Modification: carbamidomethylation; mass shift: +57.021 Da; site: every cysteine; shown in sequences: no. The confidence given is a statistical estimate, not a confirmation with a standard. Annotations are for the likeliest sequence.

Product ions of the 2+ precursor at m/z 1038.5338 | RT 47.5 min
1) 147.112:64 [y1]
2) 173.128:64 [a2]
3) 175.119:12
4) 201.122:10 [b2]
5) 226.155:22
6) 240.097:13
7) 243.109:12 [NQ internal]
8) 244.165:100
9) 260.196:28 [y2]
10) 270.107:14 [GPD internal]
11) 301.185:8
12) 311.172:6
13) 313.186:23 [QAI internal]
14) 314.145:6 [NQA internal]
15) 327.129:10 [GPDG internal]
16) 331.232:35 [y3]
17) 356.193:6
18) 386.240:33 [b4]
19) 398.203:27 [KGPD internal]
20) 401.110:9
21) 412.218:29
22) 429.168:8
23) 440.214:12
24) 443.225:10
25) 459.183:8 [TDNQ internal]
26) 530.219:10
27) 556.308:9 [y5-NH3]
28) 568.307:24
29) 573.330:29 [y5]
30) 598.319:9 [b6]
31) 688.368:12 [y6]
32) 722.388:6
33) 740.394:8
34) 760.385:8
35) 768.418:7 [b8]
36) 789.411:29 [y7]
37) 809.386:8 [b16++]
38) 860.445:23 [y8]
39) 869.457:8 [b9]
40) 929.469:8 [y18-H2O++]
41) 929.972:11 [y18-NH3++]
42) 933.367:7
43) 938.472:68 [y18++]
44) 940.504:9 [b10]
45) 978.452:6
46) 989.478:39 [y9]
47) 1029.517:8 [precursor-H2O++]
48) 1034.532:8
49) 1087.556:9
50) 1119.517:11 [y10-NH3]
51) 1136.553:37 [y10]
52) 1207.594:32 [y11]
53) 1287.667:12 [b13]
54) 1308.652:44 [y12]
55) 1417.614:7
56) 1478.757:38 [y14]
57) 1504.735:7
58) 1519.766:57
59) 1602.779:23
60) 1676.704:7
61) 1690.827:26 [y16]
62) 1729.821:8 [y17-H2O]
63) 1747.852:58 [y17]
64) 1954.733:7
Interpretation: TVKGPDGLTAFEATDNQAIK [near certain]
Modifications: none; Calculated mass: 2075.0535 Da; Intensity explained: 67%; Cleavages seen: 16 of 19; Protein's organism: Homo sapiens; Neutral mass: 2075.053 Da

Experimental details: The sample analysed here came from Homo sapiens. Digestion was done with trypsin. Fragmented using HCD.